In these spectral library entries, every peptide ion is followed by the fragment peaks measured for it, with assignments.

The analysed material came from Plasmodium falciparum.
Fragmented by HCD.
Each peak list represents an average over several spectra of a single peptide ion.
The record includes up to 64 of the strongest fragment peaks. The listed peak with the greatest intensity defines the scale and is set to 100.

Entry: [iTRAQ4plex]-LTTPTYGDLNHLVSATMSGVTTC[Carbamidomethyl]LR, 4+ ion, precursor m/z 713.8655
650.331 : 100 y5
549.282 : 39 y4
806.420 : 36 y7
785.425 : 34 b13(2+)
679.349 : 34 b11(2+)
291.216 : 33
262.140 : 32
136.076 : 32 Imm-Y
735.891 : 28 b12(2+)
905.979 : 25 b16-H2O(2+)
175.108 : 24
819.936 : 19 b14-H2O(2+)
110.072 : 19 Imm-H
749.400 : 18 y6
894.457 : 18
448.234 : 16 y3
187.108 : 16 int. VS
390.285 : 15
460.290 : 15 b3
855.455 : 14 b15-H2O(2+)
199.181 : 13
175.119 : 13 y1
129.102 : 12 int. GV-CO
145.109 : 11 intact tag
665.351 : 11
159.092 : 11
828.942 : 11 b14(2+)
442.279 : 10 b3-H2O
1220.631 : 10 b10
993.502 : 9 b8
213.088 : 9
640.382 : 8 b5-H2O
183.150 : 8
258.194 : 8 b1
212.104 : 7
201.124 : 7 int. VT
404.301 : 7
215.140 : 7
658.393 : 7 b5
864.461 : 7 b15(2+)
914.985 : 7 b16(2+)
875.444 : 7 y8-H2O
892.978 : 7
416.263 : 7
261.160 : 6
398.253 : 6
288.204 : 6 y2
157.097 : 6 int. GV
199.108 : 6 int. TP
244.130 : 6 int. SGV
762.413 : 6
1024.495 : 6 y9
197.129 : 5
721.894 : 5
254.151 : 5
606.305 : 5
235.109 : 5
171.113 : 5 int. TP-CO
424.269 : 5
431.208 : 4 y3-NH3
240.135 : 4
185.092 : 4
229.119 : 4 int. DL
173.129 : 4 int. VT-CO
Reliability: firm, 99%

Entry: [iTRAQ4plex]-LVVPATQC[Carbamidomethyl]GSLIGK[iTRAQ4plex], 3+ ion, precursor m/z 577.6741
456.332 : 100 b3
348.237 : 89 y2
461.322 : 59 y3
357.263 : 34 b2
624.422 : 26 b5
291.216 : 25 y1
718.461 : 23 y6
574.406 : 16 y4
878.491 : 14 y7
252.135 : 12 int. PAT-H2O
661.439 : 11 y5
287.082 : 11 int. C[Carbamidomethyl]GS-H2O
362.746 : 9
305.092 : 9 int. C[Carbamidomethyl]GS
145.108 : 9 intact tag
707.460 : 9 b6-H2O
258.194 : 9 b1
110.072 : 9
354.233 : 9
428.337 : 8 a3
418.263 : 8
136.076 : 8
435.272 : 8
277.196 : 6
725.471 : 6 b6
230.114 : 6 int. TQ
175.119 : 6
853.529 : 5 b7
218.060 : 5 int. C[Carbamidomethyl]G
507.282 : 5
454.327 : 5
212.104 : 5 int. TQ-H2O
340.235 : 5
835.520 : 4 b7-H2O
398.205 : 4 int. PATQ
173.129 : 4 int. SL-CO
380.193 : 4
133.043 : 4 Imm-C(cam)
684.280 : 4
175.109 : 4
173.519 : 4
363.240 : 4
230.198 : 4 a1
215.139 : 4
228.183 : 4
494.773 : 4 y8-H2O(2+)
461.780 : 4
346.235 : 4
201.124 : 4 int. SL
404.300 : 3
431.224 : 3
272.071 : 3
199.181 : 3
240.135 : 3 int. GSL-H2O
459.319 : 3
258.146 : 3 int. GSL
1139.604 : 3 b10-H2O
145.114 : 3
198.087 : 3
452.775 : 3
270.146 : 3 int. PAT
182.082 : 2
860.485 : 2 y7-H2O
229.120 : 2
Reliability: firm, 99%

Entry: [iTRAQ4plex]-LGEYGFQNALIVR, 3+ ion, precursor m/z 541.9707
664.344 : 100 b5
685.438 : 53 y6
444.259 : 53 b3
500.357 : 51 y4
175.119 : 46 y1
387.272 : 41 y3
136.076 : 36 Imm-Y
291.216 : 32
571.394 : 30 y5
607.323 : 26 b4
145.108 : 22 intact tag
796.470 : 22 y7-NH3
274.188 : 21 y2
416.264 : 18 a3
811.412 : 17 b6
783.419 : 17 a6
258.194 : 16 b1
257.162 : 15 y2-NH3
813.496 : 15 y7
299.172 : 13 int. NAL
158.093 : 12 y1-NH3
579.328 : 12 a4
668.411 : 11 y6-NH3
110.072 : 11
177.103 : 10 int. GF-CO
226.083 : 9
230.198 : 9 a1
662.340 : 8
779.443 : 8
199.181 : 8 int. LI-CO
939.470 : 7 b7
186.088 : 7 int. NA
646.334 : 7 b5-H2O
398.246 : 7
243.109 : 7 int. QN
370.246 : 6 y3-NH3
201.124 : 6
227.176 : 6 int. LI
185.165 : 6 int. IV-CO
129.103 : 6
276.135 : 6 int. FQ
165.103 : 6
382.210 : 6
365.182 : 6
410.204 : 6
213.160 : 5 int. IV
297.120 : 5
562.780 : 5
142.098 : 5
404.300 : 5
215.139 : 5
229.119 : 5
315.216 : 5 b2
143.118 : 4
225.099 : 4
271.177 : 4
157.134 : 4 int. AL-CO
402.249 : 4
314.147 : 4 int. QNA
185.129 : 4 int. AL
205.098 : 4 int. GF
252.098 : 4
828.440 : 3
412.257 : 3 int. NALI
Reliability: firm, 99%

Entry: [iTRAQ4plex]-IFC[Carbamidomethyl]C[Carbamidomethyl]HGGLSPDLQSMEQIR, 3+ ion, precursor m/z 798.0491
488.715 : 100 b7(2+)
291.214 : 78
568.365 : 60
579.769 : 57 b9-H2O(2+)
763.377 : 48 y6
417.697 : 47
460.205 : 46 b6(2+)
110.071 : 45 Imm-H
388.268 : 38
592.320 : 36
634.313 : 34
531.259 : 33
588.774 : 31 b9(2+)
145.109 : 29 intact tag
667.436 : 28
136.075 : 25
538.276 : 25
906.396 : 25
348.236 : 25
891.436 : 24 y7
1004.517 : 23 y8
506.235 : 23
694.812 : 22 b11(2+)
676.343 : 21 y5
213.086 : 20
725.327 : 19 b4
402.247 : 19
175.118 : 18 y1
691.387 : 18
545.304 : 18 y4
431.696 : 17 b5(2+)
545.257 : 17 b8(2+)
474.283 : 15
478.240 : 15
163.119 : 15
199.107 : 15
605.305 : 15
404.297 : 15
487.714 : 12
575.280 : 12
181.060 : 12
540.372 : 12
424.803 : 12
577.310 : 12
608.803 : 12 y10(2+)
440.310 : 12
579.264 : 12
227.103 : 11
849.412 : 11
573.323 : 11
362.252 : 11
574.776 : 11
424.684 : 11
183.112 : 11
777.354 : 11
416.259 : 11 y3
443.212 : 11
669.358 : 11
1930.594 : 10
724.348 : 10
164.081 : 10
225.098 : 10
565.287 : 10 b3
129.102 : 10
Reliability: firm, 99%